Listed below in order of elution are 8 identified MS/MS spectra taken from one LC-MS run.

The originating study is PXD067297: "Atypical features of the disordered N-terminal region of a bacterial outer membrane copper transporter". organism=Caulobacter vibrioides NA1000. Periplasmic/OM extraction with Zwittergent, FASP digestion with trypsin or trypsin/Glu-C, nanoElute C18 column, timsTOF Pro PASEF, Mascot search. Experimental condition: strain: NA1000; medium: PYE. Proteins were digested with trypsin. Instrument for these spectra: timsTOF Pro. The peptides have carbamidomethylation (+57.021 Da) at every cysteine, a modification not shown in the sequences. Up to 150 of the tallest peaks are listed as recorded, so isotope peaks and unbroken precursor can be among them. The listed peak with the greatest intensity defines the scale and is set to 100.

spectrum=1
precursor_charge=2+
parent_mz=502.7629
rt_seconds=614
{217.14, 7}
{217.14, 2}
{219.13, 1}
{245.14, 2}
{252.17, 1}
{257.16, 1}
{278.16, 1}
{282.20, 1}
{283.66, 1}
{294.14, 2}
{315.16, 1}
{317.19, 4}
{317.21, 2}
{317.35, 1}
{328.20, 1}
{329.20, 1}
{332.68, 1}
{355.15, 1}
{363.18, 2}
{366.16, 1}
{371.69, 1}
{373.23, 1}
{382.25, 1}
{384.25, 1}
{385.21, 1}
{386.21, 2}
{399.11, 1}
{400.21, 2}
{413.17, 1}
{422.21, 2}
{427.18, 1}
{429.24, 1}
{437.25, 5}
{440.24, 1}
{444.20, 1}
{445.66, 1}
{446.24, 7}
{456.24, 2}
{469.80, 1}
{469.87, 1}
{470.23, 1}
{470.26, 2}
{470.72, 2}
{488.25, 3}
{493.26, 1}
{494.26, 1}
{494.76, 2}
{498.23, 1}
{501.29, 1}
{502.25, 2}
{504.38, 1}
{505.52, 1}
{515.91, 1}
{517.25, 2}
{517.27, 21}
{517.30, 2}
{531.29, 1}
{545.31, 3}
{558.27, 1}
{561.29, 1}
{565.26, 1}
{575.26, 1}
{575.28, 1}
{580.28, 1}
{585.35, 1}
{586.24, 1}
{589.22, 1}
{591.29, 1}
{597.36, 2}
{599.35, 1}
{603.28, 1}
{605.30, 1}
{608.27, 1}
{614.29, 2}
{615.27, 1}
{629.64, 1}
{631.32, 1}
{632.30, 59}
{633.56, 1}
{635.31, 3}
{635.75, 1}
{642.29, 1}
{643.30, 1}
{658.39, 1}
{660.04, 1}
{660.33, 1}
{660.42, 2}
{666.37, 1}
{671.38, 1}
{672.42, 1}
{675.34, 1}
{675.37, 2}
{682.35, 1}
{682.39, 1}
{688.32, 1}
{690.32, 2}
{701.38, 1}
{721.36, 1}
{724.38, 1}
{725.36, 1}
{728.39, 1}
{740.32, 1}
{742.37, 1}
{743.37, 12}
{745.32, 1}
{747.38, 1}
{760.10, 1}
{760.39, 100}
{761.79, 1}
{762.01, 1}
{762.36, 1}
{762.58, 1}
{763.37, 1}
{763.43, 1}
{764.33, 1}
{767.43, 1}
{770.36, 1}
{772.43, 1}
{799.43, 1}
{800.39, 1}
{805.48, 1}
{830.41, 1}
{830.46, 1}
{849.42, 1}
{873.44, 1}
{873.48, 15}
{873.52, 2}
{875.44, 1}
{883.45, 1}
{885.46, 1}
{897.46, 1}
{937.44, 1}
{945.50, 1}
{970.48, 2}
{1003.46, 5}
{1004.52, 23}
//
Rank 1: MIKDAEAAR [confident]
Interpreted peaks: 760.39 y7, 632.30 y6, 1004.52 prec, 517.27 y5, 873.48 y8, 743.37 y7-NH3, 446.24 y4, 217.14 a2, 437.25 y8^2, 317.19 y3, 488.25 b4, 614.29 y6-H2O, 245.14 b2, 373.23 b3, 615.27 y6-NH3, 315.16 internal KDA, 371.69 y7-H2O^2, 742.37 y7-H2O, 830.41 b8

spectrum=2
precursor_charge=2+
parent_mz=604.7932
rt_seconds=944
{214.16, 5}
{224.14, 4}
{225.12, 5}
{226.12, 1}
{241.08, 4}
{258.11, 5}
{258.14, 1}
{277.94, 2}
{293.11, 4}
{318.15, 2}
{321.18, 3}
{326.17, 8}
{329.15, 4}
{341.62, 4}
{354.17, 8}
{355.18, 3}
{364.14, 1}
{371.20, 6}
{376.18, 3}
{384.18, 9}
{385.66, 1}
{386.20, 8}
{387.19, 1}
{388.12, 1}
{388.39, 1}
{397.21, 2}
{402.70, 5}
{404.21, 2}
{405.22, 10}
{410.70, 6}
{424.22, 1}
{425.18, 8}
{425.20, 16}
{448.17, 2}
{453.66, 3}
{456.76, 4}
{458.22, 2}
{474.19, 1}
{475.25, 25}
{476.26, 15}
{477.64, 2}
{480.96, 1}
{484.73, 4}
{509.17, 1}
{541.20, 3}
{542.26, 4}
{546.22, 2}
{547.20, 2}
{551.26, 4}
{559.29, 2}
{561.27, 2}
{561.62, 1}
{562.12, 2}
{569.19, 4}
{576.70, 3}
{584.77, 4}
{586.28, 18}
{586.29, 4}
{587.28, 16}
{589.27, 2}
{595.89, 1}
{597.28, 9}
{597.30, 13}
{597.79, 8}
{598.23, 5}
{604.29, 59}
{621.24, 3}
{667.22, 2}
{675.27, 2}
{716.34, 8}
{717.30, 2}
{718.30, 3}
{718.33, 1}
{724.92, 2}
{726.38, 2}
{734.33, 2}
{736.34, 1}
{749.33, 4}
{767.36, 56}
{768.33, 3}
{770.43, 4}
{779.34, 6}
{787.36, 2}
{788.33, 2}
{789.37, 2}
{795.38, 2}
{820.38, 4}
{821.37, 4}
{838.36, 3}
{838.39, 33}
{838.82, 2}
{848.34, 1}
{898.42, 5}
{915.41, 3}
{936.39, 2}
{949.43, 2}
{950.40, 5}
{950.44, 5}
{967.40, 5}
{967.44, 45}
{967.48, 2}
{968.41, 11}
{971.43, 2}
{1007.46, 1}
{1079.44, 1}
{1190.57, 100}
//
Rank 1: QIEAYEAQEK [confident]
Interpreted peaks: 767.36 y6, 967.44 y8, 838.39 y7, 475.25 y4, 586.28 y5-H2O, 425.20 b4-NH3, 476.26 y4 13C, 384.18 y6^2, 354.17 b3-NH3, 386.20 y3-H2O, 371.20 b3, 410.70 y7-H2O^2, 950.40 y8-NH3, 225.12 b2-NH3, 214.16 a2, 258.11 internal QE, 820.38 y7-H2O, 224.14 b2-H2O, 821.37 y7-NH3, 915.41 b8-H2O, 734.33 b6, 949.43 y8-H2O, 404.21 y3, 458.22 y4-NH3, 787.36 b7-H2O, 717.30 b6-NH3, 258.14 y2-H2O, 424.22 b4-H2O, 387.19 y3-NH3, 226.12 b2-NH3 13C

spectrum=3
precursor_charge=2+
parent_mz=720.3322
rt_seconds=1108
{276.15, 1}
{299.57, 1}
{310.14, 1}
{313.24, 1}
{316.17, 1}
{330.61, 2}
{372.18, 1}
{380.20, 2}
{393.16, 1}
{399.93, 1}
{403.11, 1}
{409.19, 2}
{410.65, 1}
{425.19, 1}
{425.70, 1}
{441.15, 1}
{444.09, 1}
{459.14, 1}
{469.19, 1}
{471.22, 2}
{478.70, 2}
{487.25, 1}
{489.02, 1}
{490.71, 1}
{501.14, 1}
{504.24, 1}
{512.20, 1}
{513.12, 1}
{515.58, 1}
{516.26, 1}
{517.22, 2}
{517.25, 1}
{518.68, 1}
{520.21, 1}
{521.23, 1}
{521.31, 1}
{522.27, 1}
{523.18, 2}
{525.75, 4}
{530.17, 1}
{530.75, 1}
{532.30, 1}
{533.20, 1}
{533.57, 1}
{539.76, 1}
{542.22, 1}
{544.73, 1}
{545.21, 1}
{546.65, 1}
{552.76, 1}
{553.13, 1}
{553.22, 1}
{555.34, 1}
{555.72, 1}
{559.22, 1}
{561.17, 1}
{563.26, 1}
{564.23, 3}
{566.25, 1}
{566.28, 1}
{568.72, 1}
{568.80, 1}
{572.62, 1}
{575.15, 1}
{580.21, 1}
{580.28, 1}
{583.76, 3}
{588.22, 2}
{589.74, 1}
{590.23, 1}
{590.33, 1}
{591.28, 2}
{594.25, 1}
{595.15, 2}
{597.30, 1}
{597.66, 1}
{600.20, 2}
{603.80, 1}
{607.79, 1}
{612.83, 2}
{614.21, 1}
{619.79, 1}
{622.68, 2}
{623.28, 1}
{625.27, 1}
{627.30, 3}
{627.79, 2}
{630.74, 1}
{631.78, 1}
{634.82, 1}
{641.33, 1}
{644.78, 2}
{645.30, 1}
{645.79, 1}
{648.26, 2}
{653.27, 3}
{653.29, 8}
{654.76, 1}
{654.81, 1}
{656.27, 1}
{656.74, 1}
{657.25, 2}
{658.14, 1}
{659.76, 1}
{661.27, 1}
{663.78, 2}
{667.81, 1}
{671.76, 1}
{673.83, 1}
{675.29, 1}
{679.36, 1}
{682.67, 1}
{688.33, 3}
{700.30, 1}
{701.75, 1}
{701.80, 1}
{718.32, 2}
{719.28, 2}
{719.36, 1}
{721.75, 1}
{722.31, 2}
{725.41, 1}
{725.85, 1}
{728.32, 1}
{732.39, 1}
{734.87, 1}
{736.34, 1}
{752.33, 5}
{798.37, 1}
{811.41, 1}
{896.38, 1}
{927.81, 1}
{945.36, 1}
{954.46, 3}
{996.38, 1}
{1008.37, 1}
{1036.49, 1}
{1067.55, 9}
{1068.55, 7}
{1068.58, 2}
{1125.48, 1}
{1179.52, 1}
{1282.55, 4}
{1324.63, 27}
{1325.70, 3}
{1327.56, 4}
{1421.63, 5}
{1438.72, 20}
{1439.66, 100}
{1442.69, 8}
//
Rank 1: DHRDVEPWEEK [probable]
Interpreted peaks: 1439.66 prec, 1324.63 y10, 752.33 b6, 688.33 y5, 409.19 b3, 591.28 y4, 623.28 b5, 425.19 b7^2, 276.15 y2

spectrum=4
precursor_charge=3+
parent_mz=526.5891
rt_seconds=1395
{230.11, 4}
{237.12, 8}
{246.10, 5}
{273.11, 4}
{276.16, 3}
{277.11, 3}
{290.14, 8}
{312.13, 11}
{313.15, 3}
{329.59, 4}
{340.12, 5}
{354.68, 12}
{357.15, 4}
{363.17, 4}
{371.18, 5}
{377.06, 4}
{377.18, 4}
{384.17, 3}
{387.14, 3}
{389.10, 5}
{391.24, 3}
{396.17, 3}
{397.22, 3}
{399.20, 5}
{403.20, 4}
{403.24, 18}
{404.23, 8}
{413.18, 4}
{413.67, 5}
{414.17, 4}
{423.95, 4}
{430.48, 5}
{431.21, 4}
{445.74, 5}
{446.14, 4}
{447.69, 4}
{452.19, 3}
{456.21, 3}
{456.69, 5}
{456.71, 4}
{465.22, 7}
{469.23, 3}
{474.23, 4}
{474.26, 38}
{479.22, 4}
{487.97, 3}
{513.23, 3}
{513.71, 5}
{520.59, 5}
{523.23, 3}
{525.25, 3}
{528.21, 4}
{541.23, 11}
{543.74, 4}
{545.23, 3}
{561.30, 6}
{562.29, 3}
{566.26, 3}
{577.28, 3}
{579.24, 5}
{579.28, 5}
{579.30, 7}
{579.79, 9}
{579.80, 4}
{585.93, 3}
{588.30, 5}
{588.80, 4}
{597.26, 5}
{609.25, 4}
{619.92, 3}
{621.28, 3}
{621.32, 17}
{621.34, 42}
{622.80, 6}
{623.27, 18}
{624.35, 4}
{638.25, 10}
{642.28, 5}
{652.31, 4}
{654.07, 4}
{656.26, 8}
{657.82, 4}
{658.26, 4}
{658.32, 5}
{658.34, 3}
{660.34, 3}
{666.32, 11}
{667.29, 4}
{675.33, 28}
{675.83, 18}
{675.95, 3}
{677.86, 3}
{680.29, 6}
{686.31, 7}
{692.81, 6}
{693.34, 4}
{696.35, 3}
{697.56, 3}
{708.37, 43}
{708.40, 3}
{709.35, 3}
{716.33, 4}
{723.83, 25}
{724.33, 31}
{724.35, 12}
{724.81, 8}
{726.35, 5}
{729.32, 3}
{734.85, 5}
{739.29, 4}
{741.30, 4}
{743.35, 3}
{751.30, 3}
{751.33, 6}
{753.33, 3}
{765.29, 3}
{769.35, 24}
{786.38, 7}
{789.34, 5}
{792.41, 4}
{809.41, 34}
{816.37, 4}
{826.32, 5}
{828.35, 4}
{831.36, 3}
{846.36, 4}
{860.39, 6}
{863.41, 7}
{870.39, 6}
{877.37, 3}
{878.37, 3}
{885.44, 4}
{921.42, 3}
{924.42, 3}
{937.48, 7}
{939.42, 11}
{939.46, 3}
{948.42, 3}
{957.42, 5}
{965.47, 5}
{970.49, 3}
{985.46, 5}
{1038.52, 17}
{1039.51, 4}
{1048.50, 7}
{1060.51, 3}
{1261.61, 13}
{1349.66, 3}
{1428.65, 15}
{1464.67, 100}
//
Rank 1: LDSSHTQTSFAIDR [confident]
Interpreted peaks: 1464.67 y13, 708.37 y6, 621.34 y5, 474.26 y4, 809.41 y7, 724.33 y13-NH3^2, 675.33 y12^2, 723.83 y13-H2O^2, 769.35 b7, 675.83 y12^2 13C, 623.27 b6-H2O, 403.24 y3, 1038.52 y9, 666.32 y12-H2O^2, 939.42 b9-H2O, 579.79 y10-NH3^2, 290.14 y2, 937.48 y8, 622.80 y11-H2O^2, 870.39 b8, 751.33 b7-H2O, 520.59 prec-H2O^3, 957.42 b9, 579.28 y10-H2O^2, 588.30 y10^2, 413.18 internal SSHT, 479.22 b9^2, 588.80 y10^2 13C, 230.11 internal TQ, 543.74 b10-H2O^2, 1349.66 y12

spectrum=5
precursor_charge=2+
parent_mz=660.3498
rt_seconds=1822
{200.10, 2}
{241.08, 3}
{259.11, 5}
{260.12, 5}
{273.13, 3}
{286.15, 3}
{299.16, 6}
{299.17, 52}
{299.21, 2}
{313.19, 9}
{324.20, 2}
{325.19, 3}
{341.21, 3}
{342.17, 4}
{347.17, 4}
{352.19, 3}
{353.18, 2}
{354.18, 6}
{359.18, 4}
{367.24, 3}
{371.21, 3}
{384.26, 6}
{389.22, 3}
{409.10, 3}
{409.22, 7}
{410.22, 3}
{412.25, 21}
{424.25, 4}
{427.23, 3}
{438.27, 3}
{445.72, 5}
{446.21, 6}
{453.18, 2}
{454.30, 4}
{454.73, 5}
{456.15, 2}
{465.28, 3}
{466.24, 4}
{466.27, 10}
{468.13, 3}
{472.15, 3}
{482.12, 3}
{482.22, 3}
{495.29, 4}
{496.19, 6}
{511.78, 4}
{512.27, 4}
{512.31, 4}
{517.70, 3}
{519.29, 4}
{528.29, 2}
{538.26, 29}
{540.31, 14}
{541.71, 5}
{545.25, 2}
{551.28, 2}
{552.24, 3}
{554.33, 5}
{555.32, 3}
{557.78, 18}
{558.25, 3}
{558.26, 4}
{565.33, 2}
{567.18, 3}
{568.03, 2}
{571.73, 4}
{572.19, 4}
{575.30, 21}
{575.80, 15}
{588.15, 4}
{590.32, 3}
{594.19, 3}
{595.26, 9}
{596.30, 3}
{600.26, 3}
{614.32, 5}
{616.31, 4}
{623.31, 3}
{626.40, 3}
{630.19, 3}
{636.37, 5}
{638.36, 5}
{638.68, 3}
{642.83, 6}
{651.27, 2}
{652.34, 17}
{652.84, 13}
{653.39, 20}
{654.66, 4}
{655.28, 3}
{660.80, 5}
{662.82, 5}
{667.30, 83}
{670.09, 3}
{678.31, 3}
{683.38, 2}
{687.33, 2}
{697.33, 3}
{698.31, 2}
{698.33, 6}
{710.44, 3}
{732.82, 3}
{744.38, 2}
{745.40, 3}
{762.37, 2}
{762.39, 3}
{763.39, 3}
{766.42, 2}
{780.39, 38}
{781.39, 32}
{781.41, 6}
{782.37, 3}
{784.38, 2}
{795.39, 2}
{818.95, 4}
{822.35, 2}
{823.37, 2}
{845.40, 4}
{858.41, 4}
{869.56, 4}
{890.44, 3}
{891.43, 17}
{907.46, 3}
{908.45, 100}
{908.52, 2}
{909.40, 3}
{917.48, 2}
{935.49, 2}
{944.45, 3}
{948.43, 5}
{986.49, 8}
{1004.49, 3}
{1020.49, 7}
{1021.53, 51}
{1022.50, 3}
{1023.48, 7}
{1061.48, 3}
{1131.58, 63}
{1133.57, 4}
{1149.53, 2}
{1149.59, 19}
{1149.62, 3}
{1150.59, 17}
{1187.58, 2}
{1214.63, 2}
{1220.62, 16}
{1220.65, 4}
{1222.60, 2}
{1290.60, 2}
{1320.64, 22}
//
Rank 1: VAQIQLEEAYR [confident]
Interpreted peaks: 908.45 y7, 667.30 y5, 1131.58 y9-H2O, 299.17 b3, 1021.53 y8, 780.39 y6, 781.39 y6 13C, 538.26 y4, 575.30 y9^2, 412.25 b4, 653.39 b6, 1149.59 y9, 891.43 y7-NH3, 1150.59 y9 13C, 1220.62 y10, 575.80 y9^2 13C, 540.31 b5, 313.19 internal AQI, 409.22 y3, 384.26 a4, 446.21 y7-NH3^2, 445.72 y7-H2O^2, 636.37 b6-NH3, 454.73 y7^2, 1004.49 y8-NH3, 890.44 y7-H2O, 410.22 y3 13C, 200.10 internal AQ, 762.37 y6-H2O

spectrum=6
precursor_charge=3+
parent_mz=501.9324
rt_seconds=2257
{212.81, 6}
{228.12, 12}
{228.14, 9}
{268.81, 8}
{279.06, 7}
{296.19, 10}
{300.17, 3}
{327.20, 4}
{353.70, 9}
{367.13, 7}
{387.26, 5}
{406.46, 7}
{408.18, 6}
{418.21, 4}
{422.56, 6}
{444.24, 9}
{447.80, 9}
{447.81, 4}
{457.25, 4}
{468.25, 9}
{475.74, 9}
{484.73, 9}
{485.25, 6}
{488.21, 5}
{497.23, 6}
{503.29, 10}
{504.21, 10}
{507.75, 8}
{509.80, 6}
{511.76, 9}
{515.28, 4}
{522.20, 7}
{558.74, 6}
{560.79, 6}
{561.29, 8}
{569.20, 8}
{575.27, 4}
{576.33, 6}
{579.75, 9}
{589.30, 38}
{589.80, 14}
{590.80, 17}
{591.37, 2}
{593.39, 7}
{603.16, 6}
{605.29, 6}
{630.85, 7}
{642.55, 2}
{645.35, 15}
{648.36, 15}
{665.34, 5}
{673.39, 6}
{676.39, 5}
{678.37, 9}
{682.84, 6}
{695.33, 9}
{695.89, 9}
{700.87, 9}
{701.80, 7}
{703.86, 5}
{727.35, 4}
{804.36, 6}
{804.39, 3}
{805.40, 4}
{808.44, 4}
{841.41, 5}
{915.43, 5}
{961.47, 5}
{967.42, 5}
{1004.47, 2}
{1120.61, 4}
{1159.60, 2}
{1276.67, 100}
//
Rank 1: NLVGVAEDDFIRR [confident]
Interpreted peaks: 1276.67 y11, 589.30 y10^2, 589.80 y10^2 13C, 296.19 y4^2, 475.74 y7^2, 353.70 y5^2, 228.14 b2, 561.29 y9^2 13C, 560.79 y9^2, 665.34 b12^2, 327.20 b3, 804.39 y6-NH3, 591.37 y4, 1004.47 y8-NH3, 1159.60 y10-H2O

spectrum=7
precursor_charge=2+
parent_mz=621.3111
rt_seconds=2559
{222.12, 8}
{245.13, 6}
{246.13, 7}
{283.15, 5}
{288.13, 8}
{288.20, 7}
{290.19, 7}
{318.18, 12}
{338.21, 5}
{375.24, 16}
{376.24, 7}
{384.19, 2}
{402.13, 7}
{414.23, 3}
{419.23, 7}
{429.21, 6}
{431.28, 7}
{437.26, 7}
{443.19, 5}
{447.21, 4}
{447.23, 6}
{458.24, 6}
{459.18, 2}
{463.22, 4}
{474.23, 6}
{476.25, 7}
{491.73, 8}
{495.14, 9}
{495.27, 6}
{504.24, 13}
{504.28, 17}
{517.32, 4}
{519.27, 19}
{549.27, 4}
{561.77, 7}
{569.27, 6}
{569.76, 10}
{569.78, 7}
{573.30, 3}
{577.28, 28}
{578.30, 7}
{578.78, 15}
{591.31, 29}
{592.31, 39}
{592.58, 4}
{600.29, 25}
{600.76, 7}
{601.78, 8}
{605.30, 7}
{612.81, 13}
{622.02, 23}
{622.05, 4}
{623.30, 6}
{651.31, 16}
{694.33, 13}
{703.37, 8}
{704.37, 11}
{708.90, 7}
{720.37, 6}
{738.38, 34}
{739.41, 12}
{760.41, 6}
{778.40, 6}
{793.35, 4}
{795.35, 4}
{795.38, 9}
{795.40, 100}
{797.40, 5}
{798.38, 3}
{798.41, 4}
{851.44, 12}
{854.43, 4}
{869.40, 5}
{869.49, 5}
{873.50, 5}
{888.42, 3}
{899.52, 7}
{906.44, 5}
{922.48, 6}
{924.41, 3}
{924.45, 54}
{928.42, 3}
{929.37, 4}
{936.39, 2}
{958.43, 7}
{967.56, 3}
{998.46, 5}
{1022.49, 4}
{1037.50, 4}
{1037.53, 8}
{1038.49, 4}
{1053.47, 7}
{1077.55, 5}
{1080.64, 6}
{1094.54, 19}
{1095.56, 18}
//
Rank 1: FGLEGFSESLR [confident]
Interpreted peaks: 795.40 y7, 924.45 y8, 738.38 y6, 591.31 y5, 1094.54 y10, 519.27 y9^2, 504.28 y4, 375.24 y3, 651.31 b6, 504.24 b5, 612.81 prec-NH3^2, 318.18 b3, 1037.53 y9, 419.23 a4, 476.25 a5, 288.20 y2, 290.19 a3, 376.24 y3 13C, 447.23 b4, 720.37 y6-H2O, 429.21 b4-H2O, 906.44 y8-H2O, 573.30 y5-H2O

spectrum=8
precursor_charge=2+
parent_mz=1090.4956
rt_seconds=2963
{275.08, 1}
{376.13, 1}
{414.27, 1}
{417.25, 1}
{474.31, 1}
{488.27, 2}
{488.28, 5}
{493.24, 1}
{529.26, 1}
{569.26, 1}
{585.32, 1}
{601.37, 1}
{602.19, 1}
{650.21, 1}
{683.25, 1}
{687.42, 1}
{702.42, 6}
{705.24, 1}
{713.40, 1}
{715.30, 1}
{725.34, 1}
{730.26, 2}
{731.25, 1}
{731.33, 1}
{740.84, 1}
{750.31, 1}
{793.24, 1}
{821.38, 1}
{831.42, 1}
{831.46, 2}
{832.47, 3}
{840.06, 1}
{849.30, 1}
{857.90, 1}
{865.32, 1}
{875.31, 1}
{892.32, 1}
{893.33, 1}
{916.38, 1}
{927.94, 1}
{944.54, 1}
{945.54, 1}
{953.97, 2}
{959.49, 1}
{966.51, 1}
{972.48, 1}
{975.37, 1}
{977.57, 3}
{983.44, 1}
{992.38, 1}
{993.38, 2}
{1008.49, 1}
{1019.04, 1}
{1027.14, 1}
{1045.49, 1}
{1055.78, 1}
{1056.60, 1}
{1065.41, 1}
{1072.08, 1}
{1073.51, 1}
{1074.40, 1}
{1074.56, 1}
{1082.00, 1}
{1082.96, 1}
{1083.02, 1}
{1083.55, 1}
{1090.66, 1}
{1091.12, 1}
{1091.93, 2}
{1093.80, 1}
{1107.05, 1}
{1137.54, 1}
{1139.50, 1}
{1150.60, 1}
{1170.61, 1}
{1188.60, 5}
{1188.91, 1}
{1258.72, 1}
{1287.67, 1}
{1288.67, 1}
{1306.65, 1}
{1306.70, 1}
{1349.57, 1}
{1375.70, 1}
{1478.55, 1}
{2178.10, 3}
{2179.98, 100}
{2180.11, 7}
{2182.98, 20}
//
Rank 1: YYGGCEYVDEIETIAIER [probable]
Interpreted peaks: 2179.98 prec, 702.42 y6, 488.28 y4, 1188.60 y10, 831.46 y7, 730.26 b6, 992.38 b8, 1082.00 prec-NH3^2, 417.25 y3, 944.54 y8, 875.31 b7-H2O, 945.54 y8 13C, 1170.61 y10-H2O, 601.37 y5, 1287.67 y11